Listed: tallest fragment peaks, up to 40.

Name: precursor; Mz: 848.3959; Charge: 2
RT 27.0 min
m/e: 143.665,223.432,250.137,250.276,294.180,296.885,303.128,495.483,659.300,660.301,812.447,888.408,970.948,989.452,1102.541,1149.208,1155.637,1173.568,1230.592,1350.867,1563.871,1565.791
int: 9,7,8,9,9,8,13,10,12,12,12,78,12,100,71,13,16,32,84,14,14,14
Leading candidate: STNYGALTGTASDYFK - secure
Mods: none; Explained intensity: 71%; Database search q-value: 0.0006; Protein's organism: Spironucleus salmonicida; Stretches of unproven order: S1-N3, G9-A11, S12-Y14, F15-K16
Ion assignments: 294.180 [y2], 659.300 [y5], 888.408 [y8], 989.452 [y9], 1102.541 [y10], 1173.568 [y11], 1230.592 [y12], 303.128 [b3]

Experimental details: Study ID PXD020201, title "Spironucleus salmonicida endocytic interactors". Organism of origin: Spironucleus salmonicida. The sample: extract: native anti-HA co-immunoprecipitation eluate. The proteins underwent trypsin digestion. Recorded on Orbitrap Fusion Lumos.